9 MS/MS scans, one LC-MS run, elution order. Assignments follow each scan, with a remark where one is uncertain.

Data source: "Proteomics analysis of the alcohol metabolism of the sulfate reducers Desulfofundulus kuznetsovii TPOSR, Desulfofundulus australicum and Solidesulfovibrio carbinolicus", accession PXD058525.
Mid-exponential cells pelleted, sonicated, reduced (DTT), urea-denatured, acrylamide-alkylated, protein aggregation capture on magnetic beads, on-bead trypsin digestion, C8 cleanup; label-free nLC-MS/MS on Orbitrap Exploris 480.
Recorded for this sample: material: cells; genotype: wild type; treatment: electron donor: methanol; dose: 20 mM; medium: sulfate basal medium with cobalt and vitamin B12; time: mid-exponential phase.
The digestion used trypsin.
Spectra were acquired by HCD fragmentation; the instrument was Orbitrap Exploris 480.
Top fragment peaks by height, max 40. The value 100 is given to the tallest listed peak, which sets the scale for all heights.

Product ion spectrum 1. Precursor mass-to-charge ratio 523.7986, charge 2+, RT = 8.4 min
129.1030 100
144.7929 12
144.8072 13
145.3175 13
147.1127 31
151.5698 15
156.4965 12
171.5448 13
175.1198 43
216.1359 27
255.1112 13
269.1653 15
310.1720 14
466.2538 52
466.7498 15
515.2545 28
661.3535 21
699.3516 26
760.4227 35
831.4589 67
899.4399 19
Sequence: SKAVDGSGVVK - 90%
Marked peaks: 129.1030 -> y1-H2O | 831.4589 -> y9 | 760.4227 -> y8 | 147.1127 -> y1 | 216.1359 -> b2 | 661.3535 -> y7

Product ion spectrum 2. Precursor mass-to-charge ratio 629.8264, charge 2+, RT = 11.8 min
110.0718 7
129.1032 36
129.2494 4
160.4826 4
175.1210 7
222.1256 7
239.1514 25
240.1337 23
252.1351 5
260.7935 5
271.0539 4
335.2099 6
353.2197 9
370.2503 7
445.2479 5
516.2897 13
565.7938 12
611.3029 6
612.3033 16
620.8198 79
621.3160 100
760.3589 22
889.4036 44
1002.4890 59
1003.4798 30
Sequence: no peptide assigned

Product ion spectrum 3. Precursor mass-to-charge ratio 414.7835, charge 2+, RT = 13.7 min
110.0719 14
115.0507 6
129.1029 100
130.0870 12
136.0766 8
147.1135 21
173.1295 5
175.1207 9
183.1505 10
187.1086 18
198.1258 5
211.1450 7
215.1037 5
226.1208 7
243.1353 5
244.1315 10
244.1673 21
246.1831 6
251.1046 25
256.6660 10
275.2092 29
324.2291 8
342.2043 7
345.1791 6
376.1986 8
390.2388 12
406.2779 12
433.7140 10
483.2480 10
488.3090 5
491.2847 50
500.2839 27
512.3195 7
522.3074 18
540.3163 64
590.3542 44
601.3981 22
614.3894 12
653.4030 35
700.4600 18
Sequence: KVLELVK - 90%
Marked peaks: 129.1029 -> y1-H2O | 601.3981 -> y5 | 147.1135 -> y1 | 700.4600 -> y6 | 130.0870 -> y1-NH3 | 324.2291 -> b3-NH3 | 211.1450 -> b2-NH3 | 246.1831 -> y2 | 488.3090 -> y4

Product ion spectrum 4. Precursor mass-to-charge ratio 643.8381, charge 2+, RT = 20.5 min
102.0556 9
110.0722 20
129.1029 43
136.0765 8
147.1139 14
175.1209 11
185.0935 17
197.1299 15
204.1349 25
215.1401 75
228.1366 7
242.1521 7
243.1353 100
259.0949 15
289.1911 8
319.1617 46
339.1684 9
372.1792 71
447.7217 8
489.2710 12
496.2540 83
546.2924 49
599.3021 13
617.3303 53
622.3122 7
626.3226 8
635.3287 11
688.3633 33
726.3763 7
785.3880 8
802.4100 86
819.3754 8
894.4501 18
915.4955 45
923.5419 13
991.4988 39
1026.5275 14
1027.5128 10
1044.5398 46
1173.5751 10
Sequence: ELEAAPIMVEGK - 35%
Marked peaks: 243.1353 -> b2 | 215.1401 -> a2 | 372.1792 -> b3 | 1044.5398 -> y10 | 915.4955 -> y9 | 129.1029 -> y1-H2O | 204.1349 -> y2 | 147.1139 -> y1 | 1026.5275 -> y10-H2O | 635.3287 -> precursor-NH3²⁺ | 1027.5128 -> y10-NH3 | 102.0556 -> a1

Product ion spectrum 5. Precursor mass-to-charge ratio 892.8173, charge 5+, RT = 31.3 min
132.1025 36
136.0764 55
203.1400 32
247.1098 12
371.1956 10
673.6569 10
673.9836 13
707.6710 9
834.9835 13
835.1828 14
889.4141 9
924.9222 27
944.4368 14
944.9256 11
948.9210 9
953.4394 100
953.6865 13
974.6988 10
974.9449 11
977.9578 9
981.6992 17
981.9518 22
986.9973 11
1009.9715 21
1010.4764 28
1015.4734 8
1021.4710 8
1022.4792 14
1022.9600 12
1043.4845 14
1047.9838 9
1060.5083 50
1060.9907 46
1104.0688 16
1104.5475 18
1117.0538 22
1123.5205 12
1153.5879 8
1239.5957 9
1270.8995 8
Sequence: unassigned

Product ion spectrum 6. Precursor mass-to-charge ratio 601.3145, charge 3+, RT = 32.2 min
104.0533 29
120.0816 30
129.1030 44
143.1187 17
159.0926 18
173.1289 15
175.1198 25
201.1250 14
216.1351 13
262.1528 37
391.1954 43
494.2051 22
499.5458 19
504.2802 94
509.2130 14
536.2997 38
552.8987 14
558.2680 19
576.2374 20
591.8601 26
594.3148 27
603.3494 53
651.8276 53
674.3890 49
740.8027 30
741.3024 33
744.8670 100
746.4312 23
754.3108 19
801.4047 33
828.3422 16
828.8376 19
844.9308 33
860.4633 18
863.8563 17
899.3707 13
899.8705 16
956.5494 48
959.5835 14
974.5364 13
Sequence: LSIWDINAAGEEATRR - 90%
Marked peaks: 744.8670 -> y13²⁺ | 651.8276 -> y12²⁺ | 844.9308 -> y15²⁺ | 801.4047 -> y14²⁺ | 594.3148 -> y11²⁺ | 175.1198 -> y1 | 159.0926 -> imm(W) | 173.1289 -> a2 | 201.1250 -> b2

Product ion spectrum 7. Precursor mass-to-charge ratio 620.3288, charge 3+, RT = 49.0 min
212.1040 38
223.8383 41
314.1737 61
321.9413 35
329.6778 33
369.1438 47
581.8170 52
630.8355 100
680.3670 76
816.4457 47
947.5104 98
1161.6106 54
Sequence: EGAELVVDVMEAVDKVR - 90%
Marked peaks: 630.8355 -> y11²⁺ | 947.5104 -> y8 | 680.3670 -> y12²⁺ | 314.1737 -> internal AEL | 1161.6106 -> y10 | 816.4457 -> y7 | 369.1438 -> b4-H2O

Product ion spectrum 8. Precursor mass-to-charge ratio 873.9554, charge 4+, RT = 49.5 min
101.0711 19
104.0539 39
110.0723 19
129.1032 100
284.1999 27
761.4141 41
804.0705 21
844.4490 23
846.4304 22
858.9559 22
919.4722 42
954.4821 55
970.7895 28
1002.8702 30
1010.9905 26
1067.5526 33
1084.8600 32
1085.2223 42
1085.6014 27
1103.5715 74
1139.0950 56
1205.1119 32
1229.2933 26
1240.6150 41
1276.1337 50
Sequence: LKASLEAMVAAMAGQLALVRDHAAEADAQAAAAEK - 60%
Marked peaks: 129.1032 -> y1-H2O | 1103.5715 -> y22²⁺ | 1139.0950 -> b22²⁺ | 954.4821 -> y19²⁺ | 104.0539 -> imm(M) | 1085.6014 -> b11 | 844.4490 -> b8 | 101.0711 -> imm(Q) | 110.0723 -> imm(H)

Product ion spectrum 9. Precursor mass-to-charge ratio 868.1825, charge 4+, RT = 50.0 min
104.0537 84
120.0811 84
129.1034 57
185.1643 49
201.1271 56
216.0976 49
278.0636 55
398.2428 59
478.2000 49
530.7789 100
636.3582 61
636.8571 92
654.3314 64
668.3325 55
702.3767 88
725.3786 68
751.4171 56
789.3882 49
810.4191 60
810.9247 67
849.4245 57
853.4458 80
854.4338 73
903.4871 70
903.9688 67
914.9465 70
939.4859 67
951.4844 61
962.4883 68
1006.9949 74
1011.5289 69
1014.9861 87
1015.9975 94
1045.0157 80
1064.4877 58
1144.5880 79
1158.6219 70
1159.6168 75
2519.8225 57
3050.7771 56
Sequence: no reliable match